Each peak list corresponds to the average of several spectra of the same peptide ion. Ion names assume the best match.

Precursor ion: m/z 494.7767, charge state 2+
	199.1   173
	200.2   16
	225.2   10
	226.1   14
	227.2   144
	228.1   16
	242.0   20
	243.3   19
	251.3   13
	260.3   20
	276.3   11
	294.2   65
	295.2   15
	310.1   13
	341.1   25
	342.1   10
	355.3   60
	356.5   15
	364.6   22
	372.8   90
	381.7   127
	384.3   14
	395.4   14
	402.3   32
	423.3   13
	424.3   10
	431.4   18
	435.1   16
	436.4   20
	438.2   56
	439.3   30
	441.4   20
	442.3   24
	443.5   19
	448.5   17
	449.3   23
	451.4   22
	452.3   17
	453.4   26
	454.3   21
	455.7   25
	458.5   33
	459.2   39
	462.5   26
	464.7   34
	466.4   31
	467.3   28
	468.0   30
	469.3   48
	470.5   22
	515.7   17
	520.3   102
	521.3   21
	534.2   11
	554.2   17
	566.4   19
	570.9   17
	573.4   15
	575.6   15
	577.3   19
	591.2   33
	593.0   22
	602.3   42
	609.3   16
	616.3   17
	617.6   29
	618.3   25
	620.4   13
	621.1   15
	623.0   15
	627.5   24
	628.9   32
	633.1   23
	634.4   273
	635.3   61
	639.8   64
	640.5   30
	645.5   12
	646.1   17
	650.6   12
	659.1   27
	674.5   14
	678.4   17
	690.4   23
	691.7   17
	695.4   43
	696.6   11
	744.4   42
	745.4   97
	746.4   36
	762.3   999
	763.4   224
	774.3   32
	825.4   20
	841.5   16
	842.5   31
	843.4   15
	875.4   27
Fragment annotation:
- y2 +FK, 294.2
- y4 +PE, 520.3
- y5 +N, 634.4
- y6 +Q, 762.3
- y6^2+, 381.7
- y7 +I, 875.4
- b2 +LI, 227.2
- b3 +Q, 355.3
- b4 +N, 469.3
- b6 +PE, 695.4
- b7 +F, 842.5
- y6-H2O, 744.4
- y6-NH3, 745.4
- y6-H2O^2+, 372.8
- b7-NH3, 825.4
- a2, 199.1
- y4 isotope, 521.3
- y5 isotope, 635.3
- b6 isotope, 696.6
- y6-NH3 isotope, 746.4
- y6 isotope, 763.4
- b7 isotope, 843.4
Proposed sequence: LIQNPEFK
Probability correct: 0.99
Elemental formula: C46H73N11O13 | Monoisotopic mass: 987.5389 Da | Intensity explained: 62% | Protein: Arginase (aru1, Q10066) | Position in protein: 65-72 | Taxon: Schizosaccharomyces pombe | Order not fixed by the main ion series: P5-E6

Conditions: Material from Schizosaccharomyces pombe was analysed. Fragmented using CID. Fragment m/z values are accurate only to about 0.5.